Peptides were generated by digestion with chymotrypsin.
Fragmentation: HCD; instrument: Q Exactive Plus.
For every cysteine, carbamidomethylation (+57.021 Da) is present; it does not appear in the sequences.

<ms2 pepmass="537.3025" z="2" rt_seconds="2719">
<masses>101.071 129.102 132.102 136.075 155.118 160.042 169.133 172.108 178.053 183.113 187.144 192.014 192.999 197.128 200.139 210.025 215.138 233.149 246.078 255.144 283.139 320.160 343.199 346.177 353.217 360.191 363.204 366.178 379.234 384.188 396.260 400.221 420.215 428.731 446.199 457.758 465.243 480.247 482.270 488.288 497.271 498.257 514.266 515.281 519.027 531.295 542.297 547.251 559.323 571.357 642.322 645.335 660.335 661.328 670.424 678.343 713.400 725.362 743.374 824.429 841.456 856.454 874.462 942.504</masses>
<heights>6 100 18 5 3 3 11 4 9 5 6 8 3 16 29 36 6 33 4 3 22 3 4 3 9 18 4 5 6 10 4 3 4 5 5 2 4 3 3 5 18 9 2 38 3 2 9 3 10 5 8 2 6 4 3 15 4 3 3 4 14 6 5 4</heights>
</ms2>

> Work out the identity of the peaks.
132.10 → y1 +L
233.15 → y2 +T
515.28 → y5 +PGQ
678.34 → y6 +Y
874.46 → y8 +PV
200.14 → b2 +AK
396.26 → b4 +PV
559.32 → b5 +Y
713.40 → b7 +PG
841.46 → b8 +Q
942.50 → b9 +T
215.14 → y2-H2O
343.20 → y3-H2O
400.22 → y4-H2O
497.27 → y5-H2O
498.26 → y5-NH3
660.34 → y6-H2O
856.45 → y8-H2O
183.11 → b2-NH3
379.23 → b4-NH3
542.30 → b5-NH3
824.43 → b8-NH3
169.13 → internal PV-CO
197.13 → internal PV
283.14 → internal PGQ
360.19 → internal PVY
384.19 → internal PGQT
446.20 → internal YPGQ
488.29 → internal KPVY
514.27 → internal PVYPG
642.32 → internal PVYPGQ
101.07 → imm(Q)
136.08 → imm(Y)

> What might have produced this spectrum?
AKPVYPGQTL
Certainty: 98%
Other contenders: n/a

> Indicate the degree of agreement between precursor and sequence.
Calculated m/z: 537.3031; error: -1.2 ppm.